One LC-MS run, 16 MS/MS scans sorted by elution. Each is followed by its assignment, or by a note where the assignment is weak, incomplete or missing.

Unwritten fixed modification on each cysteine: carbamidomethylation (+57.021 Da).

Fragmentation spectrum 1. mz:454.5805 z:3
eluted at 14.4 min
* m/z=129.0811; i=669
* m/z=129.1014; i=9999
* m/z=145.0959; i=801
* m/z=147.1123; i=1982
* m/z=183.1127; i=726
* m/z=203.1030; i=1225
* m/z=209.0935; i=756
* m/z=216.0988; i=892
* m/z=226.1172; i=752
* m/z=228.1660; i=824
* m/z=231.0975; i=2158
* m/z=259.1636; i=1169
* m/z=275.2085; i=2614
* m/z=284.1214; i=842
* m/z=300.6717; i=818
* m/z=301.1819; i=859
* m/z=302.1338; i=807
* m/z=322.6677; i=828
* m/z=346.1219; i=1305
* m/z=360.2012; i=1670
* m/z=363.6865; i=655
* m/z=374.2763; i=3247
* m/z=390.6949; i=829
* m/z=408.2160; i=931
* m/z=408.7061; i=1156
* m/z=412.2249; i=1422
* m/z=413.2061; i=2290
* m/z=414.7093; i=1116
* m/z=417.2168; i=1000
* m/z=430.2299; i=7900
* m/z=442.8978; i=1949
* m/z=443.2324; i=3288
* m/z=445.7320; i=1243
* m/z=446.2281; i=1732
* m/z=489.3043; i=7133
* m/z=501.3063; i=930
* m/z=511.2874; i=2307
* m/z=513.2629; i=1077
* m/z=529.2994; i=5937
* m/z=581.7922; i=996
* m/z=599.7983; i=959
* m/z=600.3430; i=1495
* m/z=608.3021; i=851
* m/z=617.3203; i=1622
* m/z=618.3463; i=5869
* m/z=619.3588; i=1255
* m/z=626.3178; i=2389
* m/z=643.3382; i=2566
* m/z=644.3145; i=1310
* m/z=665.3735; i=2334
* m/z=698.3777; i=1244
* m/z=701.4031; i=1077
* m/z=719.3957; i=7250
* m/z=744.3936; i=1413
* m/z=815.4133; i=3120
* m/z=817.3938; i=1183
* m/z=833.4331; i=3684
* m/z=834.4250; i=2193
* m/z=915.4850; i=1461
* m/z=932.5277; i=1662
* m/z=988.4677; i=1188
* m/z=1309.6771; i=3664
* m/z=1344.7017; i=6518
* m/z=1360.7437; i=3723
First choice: KATEVNTEDVKK (prob. 0.99)
PTMs: none
Formula: C57H100N16O22
Theoretical neutral mass: 1360.7198 Da
Error: -0.1 ppm
Source protein: RuvB-like helicase 2 (rept, Q9V3K3)
Assigned peaks:
* 129.1014 = y1-H2O
* 147.1123 = y1
* 183.1127 = b2-NH3
* 203.1030 = internal-TE-CO
* 216.0988 = internal-NT
* 231.0975 = internal-TE
* 275.2085 = y2
* 300.6717 = y5-H2O 2+
* 301.1819 = b3
* 302.1338 = internal-ATE
* 346.1219 = internal-TED
* 360.2012 = y6 2+
* 374.2763 = y3
* 408.2160 = y7-H2O 2+
* 408.7061 = y7-NH3 2+
* 412.2249 = b4-H2O
* 413.2061 = b4-NH3
* 417.2168 = y7 2+
* 430.2299 = b4
* 489.3043 = y4
* 501.3063 = a5
* 511.2874 = b5-H2O
* 529.2994 = b5
* 599.7983 = b11-NH3 2+
* 600.3430 = y5-H2O
* 617.3203 = y11 2+
* 618.3463 = y5
* 626.3178 = b6-NH3
* 643.3382 = b6
* 719.3957 = y6
* 744.3936 = b7
* 833.4331 = y7
* 915.4850 = y8-NH3
* 988.4677 = b9

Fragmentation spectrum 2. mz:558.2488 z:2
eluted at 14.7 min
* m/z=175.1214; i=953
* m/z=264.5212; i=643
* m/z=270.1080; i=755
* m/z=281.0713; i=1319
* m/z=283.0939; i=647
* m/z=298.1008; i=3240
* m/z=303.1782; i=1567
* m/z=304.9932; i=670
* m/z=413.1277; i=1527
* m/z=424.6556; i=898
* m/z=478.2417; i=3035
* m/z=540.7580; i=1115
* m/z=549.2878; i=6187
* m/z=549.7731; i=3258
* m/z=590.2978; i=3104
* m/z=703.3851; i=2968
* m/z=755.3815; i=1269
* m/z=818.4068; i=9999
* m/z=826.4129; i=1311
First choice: CHDISAEQR (prob. 0.99)
PTMs: only the fixed ones
Formula: C43H70N16O17S
Theoretical neutral mass: 1114.4826 Da
Error: +0.4 ppm
Source protein: RE58433p (Creld, Q9VPJ0)
Assigned peaks:
* 175.1214 = y1
* 270.1080 = a2
* 298.1008 = b2
* 303.1782 = y2
* 413.1277 = b3
* 478.2417 = y8 2+
* 590.2978 = y5
* 703.3851 = y6
* 818.4068 = y7

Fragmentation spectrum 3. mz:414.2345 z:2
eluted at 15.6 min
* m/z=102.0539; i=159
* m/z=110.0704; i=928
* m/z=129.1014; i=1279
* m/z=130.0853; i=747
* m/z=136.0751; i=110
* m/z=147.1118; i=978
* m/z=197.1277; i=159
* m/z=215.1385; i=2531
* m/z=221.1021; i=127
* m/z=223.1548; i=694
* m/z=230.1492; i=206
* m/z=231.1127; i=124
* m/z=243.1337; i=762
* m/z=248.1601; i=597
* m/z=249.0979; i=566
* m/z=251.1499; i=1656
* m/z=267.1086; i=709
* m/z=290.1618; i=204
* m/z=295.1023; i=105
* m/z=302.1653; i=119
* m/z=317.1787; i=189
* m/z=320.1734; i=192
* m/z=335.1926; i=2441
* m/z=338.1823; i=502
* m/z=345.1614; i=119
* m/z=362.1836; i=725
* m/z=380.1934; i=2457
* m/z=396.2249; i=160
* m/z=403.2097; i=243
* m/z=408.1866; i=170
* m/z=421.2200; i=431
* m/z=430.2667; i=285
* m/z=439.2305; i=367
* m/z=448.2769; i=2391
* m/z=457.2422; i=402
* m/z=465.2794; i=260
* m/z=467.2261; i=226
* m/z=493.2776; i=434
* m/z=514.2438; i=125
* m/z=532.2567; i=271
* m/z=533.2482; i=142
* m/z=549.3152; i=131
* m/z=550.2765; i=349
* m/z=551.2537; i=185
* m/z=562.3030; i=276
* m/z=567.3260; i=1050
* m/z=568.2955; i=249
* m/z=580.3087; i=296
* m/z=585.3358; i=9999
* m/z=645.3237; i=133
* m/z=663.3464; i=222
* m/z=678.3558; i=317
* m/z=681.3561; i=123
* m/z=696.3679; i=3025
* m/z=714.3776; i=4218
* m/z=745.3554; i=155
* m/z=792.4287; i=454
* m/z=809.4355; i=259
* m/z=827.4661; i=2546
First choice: LEHLSTK (prob. 0.99)
PTMs: none
Formula: C36H62N10O12
Theoretical neutral mass: 826.4549 Da
Error: -0.5 ppm
Source protein: GH21273p (BEST:LD29996, Q9VNA3)
Assigned peaks:
* 102.0539 = imm. E
* 110.0704 = imm. H
* 129.1014 = y1-H2O
* 130.0853 = y1-NH3
* 147.1118 = y1
* 215.1385 = a2
* 223.1548 = internal-HL-CO
* 230.1492 = y2-H2O
* 243.1337 = b2
* 248.1601 = y2
* 249.0979 = internal-EH-H2O
* 251.1499 = internal-HL
* 267.1086 = internal-EH
* 317.1787 = y3-H2O
* 320.1734 = internal-HLS-H2O
* 335.1926 = y3
* 338.1823 = internal-HLS
* 362.1836 = b3-H2O
* 380.1934 = b3
* 430.2667 = y4-H2O
* 439.2305 = internal-HLST
* 448.2769 = y4
* 465.2794 = a4
* 467.2261 = internal-EHLS
* 493.2776 = b4
* 562.3030 = b5-H2O
* 567.3260 = y5-H2O
* 580.3087 = b5
* 585.3358 = y5
* 663.3464 = b6-H2O
* 681.3561 = b6
* 696.3679 = y6-H2O
* 714.3776 = y6
* 827.4661 = precursor

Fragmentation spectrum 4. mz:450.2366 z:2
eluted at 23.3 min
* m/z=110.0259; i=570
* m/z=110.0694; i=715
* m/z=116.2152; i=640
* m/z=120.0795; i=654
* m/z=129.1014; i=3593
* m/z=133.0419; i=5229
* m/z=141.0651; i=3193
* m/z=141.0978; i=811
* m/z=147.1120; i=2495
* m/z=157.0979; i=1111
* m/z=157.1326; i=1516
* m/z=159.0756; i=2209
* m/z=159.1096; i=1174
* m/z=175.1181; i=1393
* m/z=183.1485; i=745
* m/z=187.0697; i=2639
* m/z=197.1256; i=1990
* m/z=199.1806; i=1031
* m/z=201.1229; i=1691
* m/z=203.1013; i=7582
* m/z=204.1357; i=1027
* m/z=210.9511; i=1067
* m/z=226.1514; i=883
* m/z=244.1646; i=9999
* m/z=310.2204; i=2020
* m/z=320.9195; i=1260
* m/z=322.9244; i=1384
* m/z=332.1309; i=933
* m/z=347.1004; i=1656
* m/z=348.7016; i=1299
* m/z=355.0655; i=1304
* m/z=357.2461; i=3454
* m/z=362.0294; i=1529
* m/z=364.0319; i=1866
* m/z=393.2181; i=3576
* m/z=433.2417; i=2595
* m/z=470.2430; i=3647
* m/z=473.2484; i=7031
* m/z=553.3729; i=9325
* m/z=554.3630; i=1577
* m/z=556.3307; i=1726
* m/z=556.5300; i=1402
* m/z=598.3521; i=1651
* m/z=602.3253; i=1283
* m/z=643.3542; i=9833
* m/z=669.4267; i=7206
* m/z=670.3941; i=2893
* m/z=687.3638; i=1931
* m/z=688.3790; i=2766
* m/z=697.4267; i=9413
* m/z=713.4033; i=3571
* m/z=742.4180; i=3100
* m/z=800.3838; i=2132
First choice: ADCPVLPK (prob. 0.98)
PTMs: only the fixed ones
Formula: C39H66N10O12S
Theoretical neutral mass: 898.4582 Da
Error: +0.5 ppm
Assigned peaks:
* 129.1014 = y1-H2O
* 133.0419 = imm. C(cam)
* 147.1120 = y1
* 159.0756 = a2
* 187.0697 = b2
* 244.1646 = y2
* 347.1004 = b3
* 357.2461 = y3
* 470.2430 = internal-CPVL
* 553.3729 = y5
* 713.4033 = y6

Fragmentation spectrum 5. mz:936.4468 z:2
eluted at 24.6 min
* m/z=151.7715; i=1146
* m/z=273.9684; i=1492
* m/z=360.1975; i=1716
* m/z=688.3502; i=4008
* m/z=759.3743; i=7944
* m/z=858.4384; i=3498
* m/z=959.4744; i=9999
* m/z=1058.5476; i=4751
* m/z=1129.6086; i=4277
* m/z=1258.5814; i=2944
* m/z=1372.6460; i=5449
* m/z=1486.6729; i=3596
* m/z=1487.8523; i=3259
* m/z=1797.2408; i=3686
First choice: ADAQNGGEAVTVAGGDVGGAR (prob. 0.90)
PTMs: none
Formula: C74H122N26O31
Theoretical neutral mass: 1870.8769 Da
Error: +1.1 ppm
Source protein: LD30155p (lost, Q9VN21)
Assigned peaks:
* 360.1975 = y4
* 688.3502 = y8
* 759.3743 = y9
* 858.4384 = y10
* 959.4744 = y11
* 1058.5476 = y12
* 1129.6086 = y13

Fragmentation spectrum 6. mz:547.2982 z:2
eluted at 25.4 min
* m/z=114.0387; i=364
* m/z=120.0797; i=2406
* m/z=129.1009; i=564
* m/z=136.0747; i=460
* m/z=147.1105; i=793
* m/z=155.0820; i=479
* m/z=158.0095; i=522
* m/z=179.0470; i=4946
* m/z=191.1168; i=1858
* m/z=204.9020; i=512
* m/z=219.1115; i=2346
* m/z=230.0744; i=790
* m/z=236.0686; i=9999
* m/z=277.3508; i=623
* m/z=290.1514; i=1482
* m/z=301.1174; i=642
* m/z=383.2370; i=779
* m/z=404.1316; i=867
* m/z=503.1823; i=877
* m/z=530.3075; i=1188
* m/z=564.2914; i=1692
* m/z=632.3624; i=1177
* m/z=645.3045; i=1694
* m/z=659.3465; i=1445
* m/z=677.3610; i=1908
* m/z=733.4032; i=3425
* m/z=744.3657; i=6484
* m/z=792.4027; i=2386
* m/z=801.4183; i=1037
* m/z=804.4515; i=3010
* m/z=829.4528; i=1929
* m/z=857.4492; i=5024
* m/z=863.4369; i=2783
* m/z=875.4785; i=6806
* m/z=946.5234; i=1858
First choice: FAAATSTSPLK (prob. 0.99)
PTMs: none
Formula: C49H80N12O16
Theoretical neutral mass: 1092.5815 Da
Error: +0.3 ppm
Source protein: Sister chromatid cohesion protein DCC1 (Dmel\CG11788, Q4V3Z5)
Assigned peaks:
* 120.0797 = imm. F
* 129.1009 = y1-H2O
* 147.1105 = y1
* 191.1168 = a2
* 219.1115 = b2
* 290.1514 = b3
* 632.3624 = y6
* 733.4032 = y7
* 804.4515 = y8
* 875.4785 = y9
* 946.5234 = y10

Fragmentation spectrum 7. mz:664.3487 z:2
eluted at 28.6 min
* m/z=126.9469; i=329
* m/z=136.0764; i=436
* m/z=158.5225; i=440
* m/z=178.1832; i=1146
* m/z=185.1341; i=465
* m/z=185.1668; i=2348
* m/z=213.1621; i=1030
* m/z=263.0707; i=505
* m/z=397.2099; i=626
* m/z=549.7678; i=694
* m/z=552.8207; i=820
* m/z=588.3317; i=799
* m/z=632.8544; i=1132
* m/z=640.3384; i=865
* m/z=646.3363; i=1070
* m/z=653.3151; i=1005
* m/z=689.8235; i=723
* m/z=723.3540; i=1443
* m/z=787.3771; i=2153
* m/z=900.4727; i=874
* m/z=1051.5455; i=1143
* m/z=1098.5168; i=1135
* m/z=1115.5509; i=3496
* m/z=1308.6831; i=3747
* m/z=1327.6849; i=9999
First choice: VINTIM[Oxidation]GSVYSK (prob. 0.90)
PTMs: oxidation on M6
Formula: C58H98N14O19S
Theoretical neutral mass: 1326.6853 Da
Error: -1.9 ppm
Source protein: Tubulin gamma-1 chain (gammaTub23C, P23257)
Assigned peaks:
* 136.0764 = imm. Y
* 185.1668 = a2
* 213.1621 = b2
* 397.2099 = y3
* 549.7678 = y10-NH3 2+
* 640.3384 = y6
* 787.3771 = y7
* 1098.5168 = y10-NH3
* 1115.5509 = y10

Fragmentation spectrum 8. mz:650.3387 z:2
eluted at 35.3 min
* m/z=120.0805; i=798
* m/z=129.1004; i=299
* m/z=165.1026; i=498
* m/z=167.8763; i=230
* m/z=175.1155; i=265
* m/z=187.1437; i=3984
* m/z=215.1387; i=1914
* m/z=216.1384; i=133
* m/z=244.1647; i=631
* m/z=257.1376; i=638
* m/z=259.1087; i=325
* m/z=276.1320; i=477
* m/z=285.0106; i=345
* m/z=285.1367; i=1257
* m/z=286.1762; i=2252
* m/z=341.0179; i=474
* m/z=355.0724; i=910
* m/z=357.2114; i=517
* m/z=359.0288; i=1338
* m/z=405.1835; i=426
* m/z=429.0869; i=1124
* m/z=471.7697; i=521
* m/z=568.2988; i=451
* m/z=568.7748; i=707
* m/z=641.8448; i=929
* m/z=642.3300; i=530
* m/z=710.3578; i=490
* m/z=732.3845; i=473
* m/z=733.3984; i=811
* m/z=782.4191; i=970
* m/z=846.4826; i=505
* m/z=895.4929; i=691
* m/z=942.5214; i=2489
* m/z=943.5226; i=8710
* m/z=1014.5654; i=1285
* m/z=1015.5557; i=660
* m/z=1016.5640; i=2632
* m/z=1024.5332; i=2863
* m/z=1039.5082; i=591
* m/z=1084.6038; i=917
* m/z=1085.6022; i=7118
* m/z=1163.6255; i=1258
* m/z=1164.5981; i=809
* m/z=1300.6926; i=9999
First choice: FQEIEEVHLR (prob. 0.90)
PTMs: none
Formula: C58H90N16O18
Theoretical neutral mass: 1298.6619 Da
Error: +0.7 ppm
Source protein: AT02057p (Sgip1, Q6AWD5)
Assigned peaks:
* 120.0805 = imm. F
* 175.1155 = y1
* 259.1087 = b2-NH3
* 276.1320 = b2
* 405.1835 = b3
* 568.2988 = y9-NH3 2+
* 782.4191 = y6
* 895.4929 = y7
* 1024.5332 = y8
Probable second peptide in the scan: TIAAPINAVAETK/2 at m/z 649.87, with b2 215.1387, b3 286.1762, b4 357.2114, y7 732.3845, y9 942.5214

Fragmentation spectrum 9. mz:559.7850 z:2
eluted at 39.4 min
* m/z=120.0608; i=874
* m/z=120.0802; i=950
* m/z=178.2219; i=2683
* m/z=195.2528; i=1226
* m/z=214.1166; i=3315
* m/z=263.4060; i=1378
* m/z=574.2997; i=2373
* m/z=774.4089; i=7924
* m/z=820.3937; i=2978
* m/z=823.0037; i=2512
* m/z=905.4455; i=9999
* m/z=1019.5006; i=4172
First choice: VNMSLNLGDR (prob. 0.90)
PTMs: none
Formula: C45H79N15O16S
Theoretical neutral mass: 1117.5550 Da
Error: +0.4 ppm
Assigned peaks:
* 214.1166 = b2
* 574.2997 = y5
* 774.4089 = y7
* 905.4455 = y8
* 1019.5006 = y9

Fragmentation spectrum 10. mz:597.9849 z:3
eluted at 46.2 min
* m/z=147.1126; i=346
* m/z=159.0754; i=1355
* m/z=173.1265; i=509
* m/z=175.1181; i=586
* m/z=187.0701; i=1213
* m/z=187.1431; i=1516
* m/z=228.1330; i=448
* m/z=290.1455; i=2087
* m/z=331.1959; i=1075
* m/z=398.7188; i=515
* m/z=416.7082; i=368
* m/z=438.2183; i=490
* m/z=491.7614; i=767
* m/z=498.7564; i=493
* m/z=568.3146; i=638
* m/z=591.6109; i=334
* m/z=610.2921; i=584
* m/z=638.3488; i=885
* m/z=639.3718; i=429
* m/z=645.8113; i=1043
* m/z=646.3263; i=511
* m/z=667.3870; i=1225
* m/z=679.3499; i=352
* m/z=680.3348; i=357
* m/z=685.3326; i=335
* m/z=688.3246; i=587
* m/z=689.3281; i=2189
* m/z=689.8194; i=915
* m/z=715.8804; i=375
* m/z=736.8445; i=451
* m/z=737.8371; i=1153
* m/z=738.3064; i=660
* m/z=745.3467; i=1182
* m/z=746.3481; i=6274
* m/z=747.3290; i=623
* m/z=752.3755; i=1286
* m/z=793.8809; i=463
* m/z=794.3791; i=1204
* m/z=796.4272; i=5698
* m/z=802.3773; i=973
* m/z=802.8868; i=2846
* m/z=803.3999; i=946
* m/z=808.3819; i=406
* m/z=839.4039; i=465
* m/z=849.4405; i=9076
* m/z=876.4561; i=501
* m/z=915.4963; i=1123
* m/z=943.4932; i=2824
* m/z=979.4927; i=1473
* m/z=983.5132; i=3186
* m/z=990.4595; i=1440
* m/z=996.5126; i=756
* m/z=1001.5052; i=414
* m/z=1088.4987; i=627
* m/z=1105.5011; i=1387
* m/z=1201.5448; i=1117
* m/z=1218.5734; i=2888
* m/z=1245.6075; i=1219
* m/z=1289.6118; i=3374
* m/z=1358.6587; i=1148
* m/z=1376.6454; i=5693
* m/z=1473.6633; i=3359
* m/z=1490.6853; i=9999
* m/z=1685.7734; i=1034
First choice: SLRPNVEFPNGSVTFK (prob. 0.90)
PTMs: none
Formula: C81H126N22O24
Theoretical neutral mass: 1790.9315 Da
Error: +0.7 ppm
Source protein: GEO09167p1 (Nph, Q9VAC4)
Assigned peaks:
* 147.1126 = y1
* 173.1265 = a2
* 398.7188 = b7 2+
* 416.7082 = y8-NH3 2+
* 498.7564 = y9 2+
* 568.3146 = b5
* 638.3488 = y6
* 667.3870 = b6
* 796.4272 = b7
* 849.4405 = y8
* 915.4963 = a8
* 943.4932 = b8
* 979.4927 = y9-NH3
* 996.5126 = y9

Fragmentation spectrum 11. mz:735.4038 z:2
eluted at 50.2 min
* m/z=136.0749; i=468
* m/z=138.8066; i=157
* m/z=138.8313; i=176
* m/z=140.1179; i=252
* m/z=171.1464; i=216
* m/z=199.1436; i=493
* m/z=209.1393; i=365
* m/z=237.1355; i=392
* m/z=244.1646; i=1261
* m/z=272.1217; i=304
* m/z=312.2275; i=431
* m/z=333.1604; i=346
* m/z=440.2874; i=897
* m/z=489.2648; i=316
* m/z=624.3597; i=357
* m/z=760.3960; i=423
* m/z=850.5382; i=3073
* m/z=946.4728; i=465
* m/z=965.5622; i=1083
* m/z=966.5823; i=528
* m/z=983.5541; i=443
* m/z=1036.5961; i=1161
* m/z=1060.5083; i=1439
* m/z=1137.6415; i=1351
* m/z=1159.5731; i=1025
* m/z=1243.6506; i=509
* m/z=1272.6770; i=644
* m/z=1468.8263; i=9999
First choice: FGQTADPSLLPVPK (prob. 0.90)
PTMs: none
Formula: C68H108N16O20
Theoretical neutral mass: 1468.7926 Da
Error: +0.3 ppm
Source protein: CDK-activating kinase assembly factor MAT1 (Mat1, Q8SX08)
Assigned peaks:
* 244.1646 = y2
* 333.1604 = b3
* 440.2874 = y4
* 624.3597 = y12-H2O 2+
* 850.5382 = y8
* 965.5622 = y9
* 1036.5961 = y10
* 1137.6415 = y11
Probable second peptide in the scan: VVIVNWDGVSPSAK/2 at m/z 735.90, with b2 199.1436, b3 312.2275, y5 489.2648, y10 1060.5083, y11 1159.5731

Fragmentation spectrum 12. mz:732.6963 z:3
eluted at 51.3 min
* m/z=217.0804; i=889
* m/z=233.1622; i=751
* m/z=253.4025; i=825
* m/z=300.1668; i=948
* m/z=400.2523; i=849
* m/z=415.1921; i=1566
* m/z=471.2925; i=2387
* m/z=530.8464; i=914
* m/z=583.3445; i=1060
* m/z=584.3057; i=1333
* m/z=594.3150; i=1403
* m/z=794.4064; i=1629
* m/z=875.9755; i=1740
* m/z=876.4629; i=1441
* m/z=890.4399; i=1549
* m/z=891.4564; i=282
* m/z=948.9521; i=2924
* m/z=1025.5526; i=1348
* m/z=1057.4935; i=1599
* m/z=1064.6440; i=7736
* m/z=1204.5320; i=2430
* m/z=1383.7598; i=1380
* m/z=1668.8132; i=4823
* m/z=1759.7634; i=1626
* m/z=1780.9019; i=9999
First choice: LWDLASDQVM[Oxidation]QVAAHDGPVK (prob. 0.90)
PTMs: oxidation on M10
Formula: C96H150N26O31S
Theoretical neutral mass: 2195.0681 Da
Error: -0.5 ppm
Source protein: Protein Rae1 (Rae1, Q9W2E7)
Assigned peaks:
* 300.1668 = b2
* 400.2523 = y4
* 415.1921 = b3
* 794.4064 = y8
* 876.4629 = y9-NH3
* 891.4564 = y17 2+
* 948.9521 = y18 2+
* 1668.8132 = y16

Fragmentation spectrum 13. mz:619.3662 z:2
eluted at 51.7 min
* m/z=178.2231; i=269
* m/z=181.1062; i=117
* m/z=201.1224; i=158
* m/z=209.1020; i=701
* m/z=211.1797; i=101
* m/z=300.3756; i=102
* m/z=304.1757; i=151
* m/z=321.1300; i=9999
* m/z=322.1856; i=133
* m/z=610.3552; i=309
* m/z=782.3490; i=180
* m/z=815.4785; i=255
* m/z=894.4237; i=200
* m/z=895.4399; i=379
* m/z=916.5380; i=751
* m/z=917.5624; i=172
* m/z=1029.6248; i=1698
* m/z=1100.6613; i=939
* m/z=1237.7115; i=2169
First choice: HAITALTEILR (prob. 0.90)
PTMs: none
Formula: C55H96N16O16
Theoretical neutral mass: 1236.7190 Da
Error: -0.9 ppm
Source protein: GH01837p (FOHSDR, Q9VDC0)
Assigned peaks:
* 181.1062 = a2
* 209.1020 = b2
* 322.1856 = b3
* 610.3552 = precursor-H2O 2+
* 916.5380 = y8
* 1029.6248 = y9
* 1100.6613 = y10
* 1237.7115 = precursor

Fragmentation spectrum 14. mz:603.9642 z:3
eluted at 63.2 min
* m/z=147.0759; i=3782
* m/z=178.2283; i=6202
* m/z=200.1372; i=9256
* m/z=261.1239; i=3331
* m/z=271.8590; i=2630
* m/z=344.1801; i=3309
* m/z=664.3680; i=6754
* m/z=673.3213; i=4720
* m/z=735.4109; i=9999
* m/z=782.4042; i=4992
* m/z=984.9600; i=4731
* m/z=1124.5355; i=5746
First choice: LPSM[Oxidation]LDECLAFLEQK (prob. 0.60)
Assigned peaks:
* 664.3680 = y5
* 673.3213 = b6
* 735.4109 = y6

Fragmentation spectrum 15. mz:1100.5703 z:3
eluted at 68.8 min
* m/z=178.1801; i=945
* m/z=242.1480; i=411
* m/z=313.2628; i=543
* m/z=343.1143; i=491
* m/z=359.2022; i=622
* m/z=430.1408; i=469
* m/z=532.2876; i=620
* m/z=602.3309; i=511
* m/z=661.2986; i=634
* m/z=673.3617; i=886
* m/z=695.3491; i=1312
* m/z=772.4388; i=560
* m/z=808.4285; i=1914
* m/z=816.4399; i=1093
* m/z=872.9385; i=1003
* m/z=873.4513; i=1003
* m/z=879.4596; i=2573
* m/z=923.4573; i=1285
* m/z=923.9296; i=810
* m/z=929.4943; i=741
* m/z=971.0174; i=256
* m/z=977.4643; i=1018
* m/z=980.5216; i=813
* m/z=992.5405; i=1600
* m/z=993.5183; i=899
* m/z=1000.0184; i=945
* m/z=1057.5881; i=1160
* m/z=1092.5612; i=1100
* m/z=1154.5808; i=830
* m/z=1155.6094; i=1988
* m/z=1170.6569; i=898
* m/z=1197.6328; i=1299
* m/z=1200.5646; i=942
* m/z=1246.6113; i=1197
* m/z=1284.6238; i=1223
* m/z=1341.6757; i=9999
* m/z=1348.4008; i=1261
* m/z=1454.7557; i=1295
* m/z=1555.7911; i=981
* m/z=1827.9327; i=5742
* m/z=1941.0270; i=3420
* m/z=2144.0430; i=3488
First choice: HSLEHLVLQLQSETETIGEYIALYQTQR (prob. 0.90)
PTMs: none
Formula: C146H231N39O48
Theoretical neutral mass: 3298.6834 Da
Error: +1.7 ppm
Source protein: RE72291p (GM130, Q8IGK8)
Assigned peaks:
* 242.1480 = internal-LQ
* 532.2876 = y4
* 695.3491 = y5
* 808.4285 = y6
* 816.4399 = b7
* 872.9385 = b15 2+
* 879.4596 = y7
* 923.4573 = b16 2+
* 971.0174 = b17-H2O 2+
* 992.5405 = y8
* 1000.0184 = b18-NH3 2+
* 1057.5881 = b9
* 1154.5808 = b20 2+
* 1155.6094 = y9
* 1170.6569 = b10
* 1246.6113 = b22 2+
* 1341.6757 = y11
* 1454.7557 = y12
* 1555.7911 = y13
* 1827.9327 = b16-H2O
* 1941.0270 = b17-H2O

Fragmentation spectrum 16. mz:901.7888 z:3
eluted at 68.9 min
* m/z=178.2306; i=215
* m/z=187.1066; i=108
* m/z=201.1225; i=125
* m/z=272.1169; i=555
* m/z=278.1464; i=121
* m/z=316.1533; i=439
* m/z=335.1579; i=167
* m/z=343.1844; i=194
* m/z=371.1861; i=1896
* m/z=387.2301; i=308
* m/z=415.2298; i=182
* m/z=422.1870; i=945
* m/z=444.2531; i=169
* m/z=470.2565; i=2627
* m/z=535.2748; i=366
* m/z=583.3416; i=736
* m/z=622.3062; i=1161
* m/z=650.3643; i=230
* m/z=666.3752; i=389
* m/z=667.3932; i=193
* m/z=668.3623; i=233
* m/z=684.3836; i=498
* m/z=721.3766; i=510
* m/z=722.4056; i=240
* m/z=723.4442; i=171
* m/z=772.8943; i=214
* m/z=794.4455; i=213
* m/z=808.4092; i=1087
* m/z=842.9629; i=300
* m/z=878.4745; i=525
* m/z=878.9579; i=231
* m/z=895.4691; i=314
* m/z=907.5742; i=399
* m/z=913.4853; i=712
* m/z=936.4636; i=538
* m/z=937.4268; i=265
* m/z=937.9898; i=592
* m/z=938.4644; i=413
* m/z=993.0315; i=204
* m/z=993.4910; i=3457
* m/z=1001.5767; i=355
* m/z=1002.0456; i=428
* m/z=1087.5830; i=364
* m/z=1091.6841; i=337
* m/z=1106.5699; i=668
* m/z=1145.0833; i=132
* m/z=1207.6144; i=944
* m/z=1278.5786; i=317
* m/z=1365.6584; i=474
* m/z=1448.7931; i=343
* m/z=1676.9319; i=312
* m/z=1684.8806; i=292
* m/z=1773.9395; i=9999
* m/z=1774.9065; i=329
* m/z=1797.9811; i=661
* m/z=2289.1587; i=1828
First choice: LSDVDGDGFLDSDEFALALHLINVK (prob. 0.90)
PTMs: none
Formula: C121H187N29O41
Theoretical neutral mass: 2702.3439 Da
Error: +0.2 ppm
Assigned peaks:
* 201.1225 = b2
* 316.1533 = b3
* 723.4442 = y6
* 842.9629 = y15 2+
* 907.5742 = y8
* 993.0315 = y18-NH3 2+
* 1091.6841 = y10
* 1145.0833 = y21 2+
* 1684.8806 = y15
* 1797.9811 = y16
* 2289.1587 = y21

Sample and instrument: Species: Drosophila melanogaster. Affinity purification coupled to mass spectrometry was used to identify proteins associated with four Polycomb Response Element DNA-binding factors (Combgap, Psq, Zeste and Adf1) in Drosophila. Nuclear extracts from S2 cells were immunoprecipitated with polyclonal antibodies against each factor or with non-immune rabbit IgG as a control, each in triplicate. Experimental condition: strain: S2 cells; material: nuclear extract; extract: immunoprecipitation eluate. Digestion: trypsin. Mass spectrometer: Orbitrap Fusion Lumos.